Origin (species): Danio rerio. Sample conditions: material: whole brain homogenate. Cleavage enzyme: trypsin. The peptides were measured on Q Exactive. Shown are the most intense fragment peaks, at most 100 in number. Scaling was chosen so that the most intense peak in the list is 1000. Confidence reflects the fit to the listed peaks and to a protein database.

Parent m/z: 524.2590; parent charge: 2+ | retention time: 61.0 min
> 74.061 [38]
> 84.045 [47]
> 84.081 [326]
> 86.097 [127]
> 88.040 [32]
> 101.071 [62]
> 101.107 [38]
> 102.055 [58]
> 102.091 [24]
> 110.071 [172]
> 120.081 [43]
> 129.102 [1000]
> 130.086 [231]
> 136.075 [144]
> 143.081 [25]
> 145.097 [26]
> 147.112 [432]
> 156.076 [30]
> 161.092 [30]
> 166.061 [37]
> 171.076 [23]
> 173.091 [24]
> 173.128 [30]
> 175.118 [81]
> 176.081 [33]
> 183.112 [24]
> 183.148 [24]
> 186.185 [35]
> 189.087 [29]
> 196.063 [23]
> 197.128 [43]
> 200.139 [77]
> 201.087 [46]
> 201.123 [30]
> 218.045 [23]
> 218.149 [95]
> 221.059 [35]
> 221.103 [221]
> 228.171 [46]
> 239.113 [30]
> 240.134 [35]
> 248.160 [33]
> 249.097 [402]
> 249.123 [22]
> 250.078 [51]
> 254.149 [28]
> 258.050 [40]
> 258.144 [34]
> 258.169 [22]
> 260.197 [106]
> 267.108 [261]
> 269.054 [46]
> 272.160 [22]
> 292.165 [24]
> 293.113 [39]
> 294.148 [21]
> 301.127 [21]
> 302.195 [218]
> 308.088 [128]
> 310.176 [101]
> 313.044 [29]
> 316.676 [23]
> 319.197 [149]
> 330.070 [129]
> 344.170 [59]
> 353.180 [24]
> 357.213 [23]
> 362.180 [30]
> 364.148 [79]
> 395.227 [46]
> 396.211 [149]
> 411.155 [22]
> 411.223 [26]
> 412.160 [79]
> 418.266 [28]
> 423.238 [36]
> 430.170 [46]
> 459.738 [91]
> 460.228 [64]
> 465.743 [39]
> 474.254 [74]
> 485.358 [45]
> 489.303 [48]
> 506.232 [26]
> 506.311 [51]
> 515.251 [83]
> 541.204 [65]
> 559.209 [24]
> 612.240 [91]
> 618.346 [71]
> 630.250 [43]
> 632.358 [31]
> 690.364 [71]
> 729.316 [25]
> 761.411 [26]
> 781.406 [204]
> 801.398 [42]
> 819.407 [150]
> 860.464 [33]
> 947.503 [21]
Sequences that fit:
#1 EHYEAVTAK (confidence 0.99)
Modified residues: none
Formula: C46H70N12O16
Share of listed intensity explained: 57%
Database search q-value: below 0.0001
Protein: Keratin, type 1, gene 19d (krt1-19d, Q1LXK0)
Residues: 247-255
Protein's organism: Danio rerio
Peak assignments:
74.061: Imm-T
84.045: Imm-E-H2O
84.081: Imm-K-NH3
101.107: Imm-K
102.055: a1
110.071: Imm-H
129.102: y1-H2O
130.086: y1-NH3
136.075: Imm-Y
147.112: y1
200.139: y2-H2O
201.123: y2-NH3
218.149: y2
239.113: a2
249.097: b2-H2O
254.149: int AVT-H2O
267.108: b2
272.160: int AVT
319.197: y3
364.148: int YEA
412.160: b3-H2O
418.266: y4
430.170: b3
459.738: y8++
489.303: y5
515.251: prec-H2O++
541.204: b4-H2O
559.209: b4
612.240: b5-H2O
618.346: y6
630.250: b5
729.316: b6
781.406: y7